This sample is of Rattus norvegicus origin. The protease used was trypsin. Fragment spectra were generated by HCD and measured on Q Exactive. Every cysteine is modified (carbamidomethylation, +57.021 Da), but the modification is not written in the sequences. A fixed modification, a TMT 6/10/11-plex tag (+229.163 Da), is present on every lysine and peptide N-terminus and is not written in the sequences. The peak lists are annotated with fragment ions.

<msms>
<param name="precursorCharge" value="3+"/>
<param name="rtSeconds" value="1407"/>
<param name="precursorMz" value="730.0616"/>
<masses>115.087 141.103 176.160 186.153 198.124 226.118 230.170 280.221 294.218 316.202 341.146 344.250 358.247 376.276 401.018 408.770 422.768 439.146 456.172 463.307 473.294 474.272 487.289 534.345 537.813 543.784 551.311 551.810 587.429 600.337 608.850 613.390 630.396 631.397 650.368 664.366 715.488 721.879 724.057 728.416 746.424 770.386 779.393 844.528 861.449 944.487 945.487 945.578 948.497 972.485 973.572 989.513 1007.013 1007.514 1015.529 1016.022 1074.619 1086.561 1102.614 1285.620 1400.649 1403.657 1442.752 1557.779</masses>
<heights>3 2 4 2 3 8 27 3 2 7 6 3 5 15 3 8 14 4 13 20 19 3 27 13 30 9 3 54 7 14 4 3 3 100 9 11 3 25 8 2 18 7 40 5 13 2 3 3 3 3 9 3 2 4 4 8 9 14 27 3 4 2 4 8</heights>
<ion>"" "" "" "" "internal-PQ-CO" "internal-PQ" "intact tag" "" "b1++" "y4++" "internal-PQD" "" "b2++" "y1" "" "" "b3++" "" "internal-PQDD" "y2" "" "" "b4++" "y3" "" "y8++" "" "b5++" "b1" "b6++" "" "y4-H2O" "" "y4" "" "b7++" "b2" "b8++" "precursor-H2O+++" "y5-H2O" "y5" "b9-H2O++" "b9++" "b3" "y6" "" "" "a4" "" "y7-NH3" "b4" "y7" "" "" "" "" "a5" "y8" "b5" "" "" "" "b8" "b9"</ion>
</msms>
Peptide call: KQEEEPQDDPASK [very high, 99%]
Explained intensity: 80% | Backbone bonds with an ion: 12 of 12 | Measured neutral mass: 2187.163 Da